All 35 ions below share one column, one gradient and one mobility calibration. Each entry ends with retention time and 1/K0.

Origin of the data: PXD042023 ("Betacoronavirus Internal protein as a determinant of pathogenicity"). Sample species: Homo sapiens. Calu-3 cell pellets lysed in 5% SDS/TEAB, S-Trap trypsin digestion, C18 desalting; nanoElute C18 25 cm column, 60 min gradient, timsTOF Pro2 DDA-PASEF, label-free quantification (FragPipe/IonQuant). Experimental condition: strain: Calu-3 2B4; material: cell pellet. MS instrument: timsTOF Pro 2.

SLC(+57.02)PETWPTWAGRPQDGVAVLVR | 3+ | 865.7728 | 46.0 min | 1.006
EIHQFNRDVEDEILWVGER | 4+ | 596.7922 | 41.9 min | 0.853
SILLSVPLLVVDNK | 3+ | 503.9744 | 52.6 min | 0.845
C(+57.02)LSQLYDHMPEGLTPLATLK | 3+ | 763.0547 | 46.4 min | 1.032
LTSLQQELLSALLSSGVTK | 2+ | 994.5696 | 55.1 min | 1.210
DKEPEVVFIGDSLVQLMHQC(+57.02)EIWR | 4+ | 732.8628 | 54.8 min | 0.953
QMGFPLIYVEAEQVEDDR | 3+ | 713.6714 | 50.8 min | 0.994
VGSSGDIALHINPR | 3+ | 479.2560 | 26.7 min | 0.819
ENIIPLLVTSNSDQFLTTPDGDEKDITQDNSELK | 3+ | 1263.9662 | 50.2 min | 1.243
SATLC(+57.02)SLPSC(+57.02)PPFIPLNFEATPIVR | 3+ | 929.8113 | 54.0 min | 0.997
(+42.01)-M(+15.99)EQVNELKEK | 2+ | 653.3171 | 20.3 min | 0.964
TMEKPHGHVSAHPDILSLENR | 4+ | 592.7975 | 22.5 min | 0.885
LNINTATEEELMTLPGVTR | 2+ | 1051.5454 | 47.6 min | 1.213
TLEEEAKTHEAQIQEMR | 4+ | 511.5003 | 26.6 min | 0.828
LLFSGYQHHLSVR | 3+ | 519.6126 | 28.9 min | 0.863
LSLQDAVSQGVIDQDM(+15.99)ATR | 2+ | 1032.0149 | 40.7 min | 1.183
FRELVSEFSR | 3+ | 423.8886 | 29.7 min | 0.768
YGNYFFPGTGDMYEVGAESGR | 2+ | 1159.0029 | 45.2 min | 1.232
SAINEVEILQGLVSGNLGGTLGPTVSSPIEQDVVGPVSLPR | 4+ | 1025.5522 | 58.1 min | 0.983
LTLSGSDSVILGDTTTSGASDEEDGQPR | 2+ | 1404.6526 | 40.4 min | 1.370
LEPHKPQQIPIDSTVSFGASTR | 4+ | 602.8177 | 32.4 min | 0.822
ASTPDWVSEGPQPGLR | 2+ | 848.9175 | 35.8 min | 1.073
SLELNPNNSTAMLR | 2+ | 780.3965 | 36.4 min | 1.032
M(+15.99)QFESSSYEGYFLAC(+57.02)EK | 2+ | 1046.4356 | 40.4 min | 1.192
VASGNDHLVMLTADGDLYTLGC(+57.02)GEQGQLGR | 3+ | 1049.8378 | 44.5 min | 1.081
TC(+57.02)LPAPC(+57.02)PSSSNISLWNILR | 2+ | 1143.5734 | 51.4 min | 1.256
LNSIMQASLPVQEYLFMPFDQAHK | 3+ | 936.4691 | 53.8 min | 1.052
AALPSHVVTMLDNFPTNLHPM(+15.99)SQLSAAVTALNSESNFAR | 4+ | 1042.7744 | 50.8 min | 1.208
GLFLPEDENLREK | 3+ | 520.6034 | 33.9 min | 0.807
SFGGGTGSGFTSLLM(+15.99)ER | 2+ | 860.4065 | 42.4 min | 1.111
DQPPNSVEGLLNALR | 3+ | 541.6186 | 50.0 min | 0.828
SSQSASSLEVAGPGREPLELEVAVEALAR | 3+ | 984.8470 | 50.3 min | 1.238
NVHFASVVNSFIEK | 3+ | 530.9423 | 40.2 min | 0.816
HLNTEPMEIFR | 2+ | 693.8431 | 33.9 min | 0.979
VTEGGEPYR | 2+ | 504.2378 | 12.3 min | 0.815